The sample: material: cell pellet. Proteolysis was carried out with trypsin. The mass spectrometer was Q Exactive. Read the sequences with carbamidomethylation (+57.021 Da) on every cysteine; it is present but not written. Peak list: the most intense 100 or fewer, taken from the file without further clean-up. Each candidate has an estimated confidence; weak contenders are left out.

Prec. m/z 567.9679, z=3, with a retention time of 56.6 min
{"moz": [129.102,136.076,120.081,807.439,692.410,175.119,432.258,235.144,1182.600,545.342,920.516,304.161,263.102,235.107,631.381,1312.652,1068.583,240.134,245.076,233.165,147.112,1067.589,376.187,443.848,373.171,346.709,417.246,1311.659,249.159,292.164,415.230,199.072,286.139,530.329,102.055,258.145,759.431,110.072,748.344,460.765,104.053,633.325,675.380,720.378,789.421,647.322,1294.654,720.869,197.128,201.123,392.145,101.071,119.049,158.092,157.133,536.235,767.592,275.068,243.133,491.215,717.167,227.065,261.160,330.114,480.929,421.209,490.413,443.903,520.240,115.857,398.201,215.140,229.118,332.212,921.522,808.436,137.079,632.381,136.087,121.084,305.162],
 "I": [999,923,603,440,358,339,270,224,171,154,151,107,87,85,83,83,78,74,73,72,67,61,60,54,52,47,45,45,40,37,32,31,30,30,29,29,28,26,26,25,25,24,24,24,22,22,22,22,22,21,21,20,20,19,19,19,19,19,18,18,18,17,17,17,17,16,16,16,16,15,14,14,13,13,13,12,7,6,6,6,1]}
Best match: VYKEDFLDFIKER
Estimated confidence: 99%
Lower-ranked matches: nothing close
Elemental formula: C80H120N18O23
Calculated mass: 1700.8774 Da
Share of listed intensity explained: 68%
Bond coverage: 10 of 12
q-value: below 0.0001
Precursor neutral mass: 1700.882 Da
Order not shown by the fragments: V1-Y2, E4-D5
Matched peaks: 102.055 [immonium E], 120.081 [immonium F], 121.084 [immonium F isotope], 136.076 [immonium Y], 137.079 [immonium Y isotope], 158.092 [y1-NH3], 175.119 [y1], 201.123 [int. LD-CO], 227.065 [int. ED-H2O], 229.118 [int. LD], 233.165 [int. FL-CO], 235.107 [int. DF-CO], 235.144 [a2], 240.134 [int. KE-H2O], 245.076 [int. ED], 258.145 [int. KE], 261.160 [int. FL], 263.102 [int. DF], 292.164 [int. YK], 304.161 [y2], 305.162 [y2 isotope], 346.709 [y5 2+], 373.171 [int. KED], 376.187 [int. DFL], 392.145 [int. EDF], 415.230 [y3-NH3], 421.209 [int. YKE], 432.258 [y3], 460.765 [y7 2+], 491.215 [int. DFLD], 520.240 [int. KEDF], 536.235 [int. YKED], 545.342 [y4], 647.322 [y10-H2O 2+], 675.380 [y5-NH3], 692.410 [y5], 720.378 [y11 2+], 789.421 [y6-H2O], 807.439 [y6], 808.436 [y6 isotope], 920.516 [y7], 921.522 [y7 isotope], 1067.589 [y8], 1311.659 [y10]